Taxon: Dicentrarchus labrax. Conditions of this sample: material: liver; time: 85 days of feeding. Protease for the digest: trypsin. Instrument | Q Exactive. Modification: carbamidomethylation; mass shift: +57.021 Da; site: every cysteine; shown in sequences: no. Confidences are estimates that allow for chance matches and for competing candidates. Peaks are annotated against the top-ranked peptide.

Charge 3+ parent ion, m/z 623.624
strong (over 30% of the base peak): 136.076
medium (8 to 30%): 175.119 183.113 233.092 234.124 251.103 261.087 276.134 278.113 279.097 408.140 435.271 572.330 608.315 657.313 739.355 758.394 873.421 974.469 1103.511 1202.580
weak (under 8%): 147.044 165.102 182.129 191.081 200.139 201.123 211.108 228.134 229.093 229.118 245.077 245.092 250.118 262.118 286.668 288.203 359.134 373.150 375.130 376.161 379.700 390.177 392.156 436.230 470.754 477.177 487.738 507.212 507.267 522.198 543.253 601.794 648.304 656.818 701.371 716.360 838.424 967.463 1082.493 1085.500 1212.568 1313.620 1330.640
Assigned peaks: {"175.119": "y_1 +R", "288.203": "y_2 +L", "435.271": "y_3 +F", "572.330": "y_4 +H", "286.668": "y_4^2", "701.371": "y_5 +E", "758.394": "y_6 +G", "379.700": "y_6^2", "873.421": "y_7 +D", "974.469": "y_8 +T", "487.738": "y_8^2", "1103.511": "y_9 +E", "1202.580": "y_10 +V", "601.794": "y_10^2", "1330.640": "y_11 +Q", "739.355": "y_12^2 +F", "278.113": "b_2 +YN", "392.156": "b_3 +N", "1085.500": "y_9-18", "543.253": "y_9-18^2", "1313.620": "y_11-17", "656.818": "y_11-18^2", "657.313": "y_11-17^2", "261.087": "b_2-17", "375.130": "b_3-17", "522.198": "b_4-17", "250.118": "a_2", "200.139": "int QV-28", "201.123": "int VE-28", "211.108": "int VE-18", "228.134": "int QV", "229.093": "int NN", "229.118": "int VE", "234.124": "int NF-28", "262.118": "int NF", "276.134": "int FQ", "376.161": "int NNF", "390.177": "int NFQ", "136.076": "imm. Y"}
Top candidate: YNNFQVETDGEHFLR [very high, 99%]
Chemical formula: C83H117N23O27; Calculated monoisotopic mass: 1867.8489 Da; Intensity explained: 72%; Bond coverage: 13 of 14; Protein's organism: Dicentrarchus labrax; Measured neutral mass: 1867.850 Da; Order not shown by the fragments: Y1-N2
Likely interfering peptide: YDEVMTAFGGR/2 at m/z 623.28, with b_2 279.097, b_3 408.140, y_4 436.230, b_4 507.212, y_5 507.267, y_6 608.315, y_8 838.424, y_9 967.463, y_10 1082.493